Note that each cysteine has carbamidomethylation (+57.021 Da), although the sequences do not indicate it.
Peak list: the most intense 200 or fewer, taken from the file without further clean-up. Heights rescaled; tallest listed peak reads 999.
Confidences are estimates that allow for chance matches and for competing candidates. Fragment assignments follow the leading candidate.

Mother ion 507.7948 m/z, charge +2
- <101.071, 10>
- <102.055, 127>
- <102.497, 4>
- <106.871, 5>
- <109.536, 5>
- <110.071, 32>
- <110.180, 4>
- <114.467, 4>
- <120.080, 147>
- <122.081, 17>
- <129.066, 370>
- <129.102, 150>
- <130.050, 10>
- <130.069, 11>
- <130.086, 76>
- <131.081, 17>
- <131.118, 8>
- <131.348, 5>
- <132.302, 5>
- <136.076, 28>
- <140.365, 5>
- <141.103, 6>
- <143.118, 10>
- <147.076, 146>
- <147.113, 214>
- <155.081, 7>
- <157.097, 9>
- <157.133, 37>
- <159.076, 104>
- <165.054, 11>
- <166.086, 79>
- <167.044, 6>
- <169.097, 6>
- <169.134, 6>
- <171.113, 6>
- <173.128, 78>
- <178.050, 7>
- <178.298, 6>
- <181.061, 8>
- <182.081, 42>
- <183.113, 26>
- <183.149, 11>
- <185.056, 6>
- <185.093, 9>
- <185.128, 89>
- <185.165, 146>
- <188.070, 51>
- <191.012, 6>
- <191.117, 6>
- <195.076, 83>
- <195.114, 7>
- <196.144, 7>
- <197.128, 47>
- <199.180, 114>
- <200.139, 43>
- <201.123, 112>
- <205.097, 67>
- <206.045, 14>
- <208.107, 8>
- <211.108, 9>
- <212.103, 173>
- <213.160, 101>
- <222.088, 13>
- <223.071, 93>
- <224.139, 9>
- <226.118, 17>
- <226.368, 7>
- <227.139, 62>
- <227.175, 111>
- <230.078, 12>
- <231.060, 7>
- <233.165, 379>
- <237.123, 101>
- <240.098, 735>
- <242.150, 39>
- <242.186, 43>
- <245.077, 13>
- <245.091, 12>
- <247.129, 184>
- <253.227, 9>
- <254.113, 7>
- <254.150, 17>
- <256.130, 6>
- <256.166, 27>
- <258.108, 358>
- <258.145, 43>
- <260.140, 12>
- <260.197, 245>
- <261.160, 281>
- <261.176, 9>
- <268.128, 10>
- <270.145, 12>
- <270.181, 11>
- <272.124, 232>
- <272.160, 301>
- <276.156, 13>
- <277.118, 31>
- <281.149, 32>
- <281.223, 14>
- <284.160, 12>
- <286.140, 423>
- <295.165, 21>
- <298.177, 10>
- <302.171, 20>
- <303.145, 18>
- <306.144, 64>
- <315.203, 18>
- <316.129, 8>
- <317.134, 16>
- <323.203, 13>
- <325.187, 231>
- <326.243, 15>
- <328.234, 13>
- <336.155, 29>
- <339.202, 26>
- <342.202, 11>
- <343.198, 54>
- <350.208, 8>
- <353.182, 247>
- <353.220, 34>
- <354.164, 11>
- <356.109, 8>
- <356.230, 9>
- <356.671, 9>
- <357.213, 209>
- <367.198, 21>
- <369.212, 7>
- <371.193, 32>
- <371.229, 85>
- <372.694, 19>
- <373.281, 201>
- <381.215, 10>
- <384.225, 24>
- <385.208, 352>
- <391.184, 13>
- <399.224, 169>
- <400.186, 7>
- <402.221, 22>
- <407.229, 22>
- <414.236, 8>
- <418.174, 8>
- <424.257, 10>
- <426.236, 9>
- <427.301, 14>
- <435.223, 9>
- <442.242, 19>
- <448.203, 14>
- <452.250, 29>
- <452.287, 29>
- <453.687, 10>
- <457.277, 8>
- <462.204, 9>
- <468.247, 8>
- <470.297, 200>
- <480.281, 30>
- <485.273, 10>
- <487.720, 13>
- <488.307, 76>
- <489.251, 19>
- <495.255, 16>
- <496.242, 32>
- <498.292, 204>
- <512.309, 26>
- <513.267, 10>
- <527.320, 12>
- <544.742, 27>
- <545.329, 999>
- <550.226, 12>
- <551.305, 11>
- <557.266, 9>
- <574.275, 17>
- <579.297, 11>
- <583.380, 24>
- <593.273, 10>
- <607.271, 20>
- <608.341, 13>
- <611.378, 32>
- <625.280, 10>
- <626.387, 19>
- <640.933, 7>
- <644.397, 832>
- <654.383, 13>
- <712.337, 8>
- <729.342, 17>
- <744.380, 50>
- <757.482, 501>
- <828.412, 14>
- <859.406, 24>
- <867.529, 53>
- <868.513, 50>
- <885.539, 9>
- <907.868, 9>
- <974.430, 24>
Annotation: 147.113 y1; 260.197 y2; 373.281 y3; 488.307 y4; 545.329 y5; 644.397 y6; 757.482 y7; 885.539 y8; 258.108 b2; 371.193 b3; 129.102 y1-H2O; 130.086 y1-NH3; 242.186 y2-H2O; 470.297 y4-H2O; 527.320 y5-H2O; 626.387 y6-H2O; 867.529 y8-H2O; 868.513 y8-NH3; 240.098 b2-H2O; 353.182 b3-H2O; 354.164 b3-NH3; 452.250 b4-H2O; 625.280 b6-NH3; 102.055 a1; 343.198 a3; 157.097 int. VG; 185.165 int. IV-CO; 199.180 int. LI-CO; 213.160 int. IV; 227.175 int. LI; 242.150 int. QI; 270.181 int. IVG; 272.124 int. VGD; 286.140 int. GDL; 342.202 int. DLI; 385.208 int. IVGD; 399.224 int. GDLI; 101.071 Q immonium
Plausible peptides:
- EQIVGDLIK, probability 0.99
Chemical formula: C45H79N11O15
Theoretical neutral mass: 1013.5757 Da
Share of listed intensity explained: 55%
Cleavages seen: 8 of 8
Species: Caenorhabditis elegans

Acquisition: The biological source of the sample is Caenorhabditis elegans. The sample: strain: syp-4::ha(ie29); gfp::cosa-1(meIs8); genotype: HA-tagged SYP-4, GFP-tagged COSA-1; material: meiotic nuclei from germline; time: young adult (48 hours after L1); medium: peptone-enriched nematode growth medium with E. coli OP50; treatment: bait: anti-HA antibody (SYP-4::HA); extract: anti-HA immunoprecipitation, in-gel digestion. Proteins were cut into peptides with chymotrypsin.